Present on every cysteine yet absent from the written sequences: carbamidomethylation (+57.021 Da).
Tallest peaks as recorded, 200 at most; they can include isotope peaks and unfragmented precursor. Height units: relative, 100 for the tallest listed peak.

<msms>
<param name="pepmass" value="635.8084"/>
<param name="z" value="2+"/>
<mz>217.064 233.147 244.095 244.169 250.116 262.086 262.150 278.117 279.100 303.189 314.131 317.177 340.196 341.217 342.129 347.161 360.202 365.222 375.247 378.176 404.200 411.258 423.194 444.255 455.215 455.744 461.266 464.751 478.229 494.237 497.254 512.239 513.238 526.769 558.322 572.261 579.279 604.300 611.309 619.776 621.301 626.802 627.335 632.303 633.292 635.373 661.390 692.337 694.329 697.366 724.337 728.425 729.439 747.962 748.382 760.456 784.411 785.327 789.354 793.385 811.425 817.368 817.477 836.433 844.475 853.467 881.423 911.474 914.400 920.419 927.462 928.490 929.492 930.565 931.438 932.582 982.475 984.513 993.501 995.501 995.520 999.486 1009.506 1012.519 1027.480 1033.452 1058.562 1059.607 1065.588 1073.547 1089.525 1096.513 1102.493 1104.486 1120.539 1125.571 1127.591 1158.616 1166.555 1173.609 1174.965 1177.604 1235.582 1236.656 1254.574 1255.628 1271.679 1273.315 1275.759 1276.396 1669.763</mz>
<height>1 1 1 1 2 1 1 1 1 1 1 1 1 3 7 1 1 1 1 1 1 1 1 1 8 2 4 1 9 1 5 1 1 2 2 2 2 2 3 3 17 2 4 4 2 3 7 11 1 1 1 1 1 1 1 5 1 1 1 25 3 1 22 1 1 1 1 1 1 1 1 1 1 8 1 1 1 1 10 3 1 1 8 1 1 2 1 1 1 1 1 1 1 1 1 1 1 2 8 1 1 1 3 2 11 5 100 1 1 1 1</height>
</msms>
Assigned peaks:
a2 250.116
y2 262.150
b2 278.117
b3 478.229
y8++ 497.254
b4 579.279
y5 621.301
p-H2O++ 626.802
b5-H2O 632.303
b5-NH3 633.292
y6 692.337
y7 793.385
y8 993.501
Best hit: NYK[Lactyl]TAPFDSR
Conf.: toss-up

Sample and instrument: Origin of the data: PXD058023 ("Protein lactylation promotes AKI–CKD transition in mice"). Sample species: Mus musculus. The sample: material: kidney. Enzyme used for proteolysis: trypsin. Data acquired on timsTOF Pro. Where isotope peaks gave a fragment's charge, it was converted to its singly charged m/z.